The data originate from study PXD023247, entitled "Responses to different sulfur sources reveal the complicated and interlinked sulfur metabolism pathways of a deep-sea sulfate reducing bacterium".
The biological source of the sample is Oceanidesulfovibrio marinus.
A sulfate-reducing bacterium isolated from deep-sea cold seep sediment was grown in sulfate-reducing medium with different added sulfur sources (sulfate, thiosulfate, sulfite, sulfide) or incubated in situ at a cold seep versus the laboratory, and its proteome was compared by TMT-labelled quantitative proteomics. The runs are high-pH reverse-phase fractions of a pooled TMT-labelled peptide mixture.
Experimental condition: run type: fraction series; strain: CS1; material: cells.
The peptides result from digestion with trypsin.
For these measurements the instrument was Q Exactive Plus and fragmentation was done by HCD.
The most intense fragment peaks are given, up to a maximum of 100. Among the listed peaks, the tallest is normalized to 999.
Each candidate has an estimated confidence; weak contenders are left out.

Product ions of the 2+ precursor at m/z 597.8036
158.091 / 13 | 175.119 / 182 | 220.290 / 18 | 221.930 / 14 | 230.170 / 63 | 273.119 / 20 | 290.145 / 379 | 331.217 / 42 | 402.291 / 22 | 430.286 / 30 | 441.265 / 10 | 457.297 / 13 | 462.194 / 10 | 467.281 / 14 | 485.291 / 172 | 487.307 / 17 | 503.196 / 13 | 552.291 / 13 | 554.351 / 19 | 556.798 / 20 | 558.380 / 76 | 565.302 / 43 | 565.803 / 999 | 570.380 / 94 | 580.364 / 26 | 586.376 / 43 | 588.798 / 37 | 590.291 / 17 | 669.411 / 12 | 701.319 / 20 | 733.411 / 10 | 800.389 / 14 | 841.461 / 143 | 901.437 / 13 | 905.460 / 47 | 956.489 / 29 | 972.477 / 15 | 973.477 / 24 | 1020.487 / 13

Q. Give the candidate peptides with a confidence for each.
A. (tmt)-TVGVM(ox)GDDR
Chance of being right: 0.99

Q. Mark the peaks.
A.
* 158.09 = y1-NH3+
* 175.12 = y1+
* 230.17 = whole tag
* 273.12 = y2-NH3+
* 290.15 = y2+
* 331.22 = b1+
* 402.29 = a2+
* 430.29 = b2+
* 462.19 = y4+
* 487.31 = b3+
* 558.38 = a4+
* 565.80 = precursor-CH4SO++
* 586.38 = b4+
* 588.80 = precursor-H2O++
* 669.41 = b5-CH4SO+
* 701.32 = y7-CH4SO+
* 733.41 = b5+
* 800.39 = y8-CH4SO+
* 841.46 = b7-CH4SO+
* 905.46 = b7+
* 956.49 = b8-CH4SO+
* 1020.49 = b8+

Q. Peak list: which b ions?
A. b1, b2, b3, b4, b5, b7 and b8.